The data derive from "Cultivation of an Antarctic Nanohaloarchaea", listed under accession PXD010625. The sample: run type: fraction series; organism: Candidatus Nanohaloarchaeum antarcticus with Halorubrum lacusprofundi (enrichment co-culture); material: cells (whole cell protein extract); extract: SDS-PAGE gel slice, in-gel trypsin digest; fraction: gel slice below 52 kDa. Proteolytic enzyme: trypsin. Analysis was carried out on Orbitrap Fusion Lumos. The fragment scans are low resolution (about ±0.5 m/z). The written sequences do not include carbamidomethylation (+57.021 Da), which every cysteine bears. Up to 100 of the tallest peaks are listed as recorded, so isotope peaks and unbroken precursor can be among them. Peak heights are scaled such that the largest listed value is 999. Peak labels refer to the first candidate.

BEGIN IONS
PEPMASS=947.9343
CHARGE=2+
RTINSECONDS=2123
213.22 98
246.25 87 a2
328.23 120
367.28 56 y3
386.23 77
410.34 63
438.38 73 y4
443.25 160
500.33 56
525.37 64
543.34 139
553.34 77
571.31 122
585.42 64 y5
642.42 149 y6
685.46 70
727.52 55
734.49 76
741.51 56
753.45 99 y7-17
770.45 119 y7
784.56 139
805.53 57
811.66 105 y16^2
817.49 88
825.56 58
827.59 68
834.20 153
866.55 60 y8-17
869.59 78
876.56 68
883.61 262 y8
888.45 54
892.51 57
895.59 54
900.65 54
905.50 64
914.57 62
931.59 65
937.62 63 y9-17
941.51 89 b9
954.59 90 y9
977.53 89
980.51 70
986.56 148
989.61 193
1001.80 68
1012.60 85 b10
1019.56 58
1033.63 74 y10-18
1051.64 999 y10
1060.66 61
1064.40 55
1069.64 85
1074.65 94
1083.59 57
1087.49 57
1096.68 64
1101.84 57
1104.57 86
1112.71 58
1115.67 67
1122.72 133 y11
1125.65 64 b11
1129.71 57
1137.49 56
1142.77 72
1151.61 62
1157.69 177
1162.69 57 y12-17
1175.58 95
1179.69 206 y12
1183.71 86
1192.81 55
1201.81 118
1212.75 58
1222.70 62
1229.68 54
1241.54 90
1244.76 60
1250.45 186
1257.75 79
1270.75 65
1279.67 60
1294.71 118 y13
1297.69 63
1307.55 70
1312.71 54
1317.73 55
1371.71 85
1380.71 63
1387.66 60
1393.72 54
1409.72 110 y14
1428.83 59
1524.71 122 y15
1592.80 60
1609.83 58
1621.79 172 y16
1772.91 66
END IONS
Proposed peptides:
  SWPDDDGAPALQGFAGYK, very high
PTMs: none
Molecular formula: C86H119N21O28
Calculated mass: 1893.8533 Da
Precursor mass error: +0.4 ppm
Intensity explained: 37%
Cleavages seen: 14 of 17
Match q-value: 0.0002
Neutral mass: 1893.854 Da